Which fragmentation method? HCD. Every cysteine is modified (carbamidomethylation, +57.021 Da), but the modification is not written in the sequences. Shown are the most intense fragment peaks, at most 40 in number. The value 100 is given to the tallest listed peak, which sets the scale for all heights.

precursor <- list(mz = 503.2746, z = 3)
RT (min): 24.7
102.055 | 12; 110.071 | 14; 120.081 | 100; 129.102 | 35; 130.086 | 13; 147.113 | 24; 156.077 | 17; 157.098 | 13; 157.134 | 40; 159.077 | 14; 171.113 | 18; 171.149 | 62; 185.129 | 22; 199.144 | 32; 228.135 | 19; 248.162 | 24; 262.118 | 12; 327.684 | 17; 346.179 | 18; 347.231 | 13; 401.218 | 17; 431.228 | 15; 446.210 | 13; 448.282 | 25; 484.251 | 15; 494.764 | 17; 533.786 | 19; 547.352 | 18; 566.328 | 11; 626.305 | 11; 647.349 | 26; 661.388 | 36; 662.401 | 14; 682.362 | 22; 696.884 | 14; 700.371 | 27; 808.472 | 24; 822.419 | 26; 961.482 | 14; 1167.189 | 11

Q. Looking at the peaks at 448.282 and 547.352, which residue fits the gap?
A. Observed 99.070, residue mass 99.068, matched to valine (V).

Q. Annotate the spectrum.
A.
* 147.113 = y1
* 248.162 = y2
* 347.231 = y3
* 448.282 = y4
* 547.352 = y5
* 661.388 = y6
* 808.472 = y7
* 431.228 = b5
* 700.371 = b8
* 961.482 = b10
* 129.102 = y1-H2O
* 130.086 = y1-NH3
* 484.251 = b6-H2O
* 682.362 = b8-H2O
* 159.077 = int. TG
* 262.118 = int. FN
* 346.179 = int. PTF
* 120.081 = Imm-F

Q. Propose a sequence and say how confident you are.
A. KSTGGAPTFNVTVTK (99%)

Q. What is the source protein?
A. Profilin-1 (PFN1, P07737), residues 91 to 105.

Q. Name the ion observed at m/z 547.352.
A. The peak at m/z 547.352 is y5: the last 5 residues (VTVTK), charge 1+.

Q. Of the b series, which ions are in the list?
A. b5, b8 and b10.

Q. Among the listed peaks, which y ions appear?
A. y1, y2, y3, y4, y5, y6 and y7.